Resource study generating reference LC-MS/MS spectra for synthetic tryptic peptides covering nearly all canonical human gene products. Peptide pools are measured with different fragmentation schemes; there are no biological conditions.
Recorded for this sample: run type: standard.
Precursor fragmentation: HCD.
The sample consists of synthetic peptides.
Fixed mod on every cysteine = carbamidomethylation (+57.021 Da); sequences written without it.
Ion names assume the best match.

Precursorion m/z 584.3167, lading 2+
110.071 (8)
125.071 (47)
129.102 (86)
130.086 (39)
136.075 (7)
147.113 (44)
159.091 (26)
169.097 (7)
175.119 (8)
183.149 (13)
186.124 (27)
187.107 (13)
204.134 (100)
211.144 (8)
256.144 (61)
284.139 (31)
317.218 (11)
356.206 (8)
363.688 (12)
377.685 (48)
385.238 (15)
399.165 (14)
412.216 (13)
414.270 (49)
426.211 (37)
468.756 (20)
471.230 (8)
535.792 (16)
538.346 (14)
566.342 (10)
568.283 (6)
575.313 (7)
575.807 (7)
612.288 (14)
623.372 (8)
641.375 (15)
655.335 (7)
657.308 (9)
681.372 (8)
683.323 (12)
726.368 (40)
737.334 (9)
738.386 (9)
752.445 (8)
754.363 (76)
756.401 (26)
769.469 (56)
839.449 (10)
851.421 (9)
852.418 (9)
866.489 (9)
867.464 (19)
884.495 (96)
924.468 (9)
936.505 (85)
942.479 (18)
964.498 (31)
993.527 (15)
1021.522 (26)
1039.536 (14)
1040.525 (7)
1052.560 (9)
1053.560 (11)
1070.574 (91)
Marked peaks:
y1 +K	147.113
y2 +G	204.134
y3 +L	317.218
y4 +P	414.270
y8	769.469
y8++	385.238
y9 +D	884.495
y10 +W	1070.574
y10++	535.792
b2 +PW	284.139
b3 +D	399.165
b5 +GR	612.288
b6 +A	683.323
b7 +A	754.363
b7++	377.685
b8 +P	851.421
b8++	426.211
b9 +L	964.498
b10 +G	1021.522
y1-H2O	129.102
y1-NH3	130.086
y2-H2O	186.124
y2-NH3	187.107
y8-NH3	752.445
y9-H2O	866.489
y9-NH3	867.464
y10-H2O	1052.560
b7-NH3	737.334
a2	256.144
a6	655.335
a7	726.368
a9	936.505
a10	993.527
precursor-H2O++	575.313
precursor-NH3++	575.807
AP internal	169.097
PL-CO internal	183.149
PL internal	211.144
GRAA internal	356.206
imm W	159.091
b8 13C	852.418
y10-H2O 13C	1053.560
What it could be:
#1 PWDGRAAPLGK - 99%
Modifications: none
Elemental formula: C53H82N16O14
Mass error: -0.7 ppm
Share of listed intensity explained: 82%
Cleavages seen: 9 of 10
Observed mass: 1166.619 Da
Residues the ladder does not order: G4-R5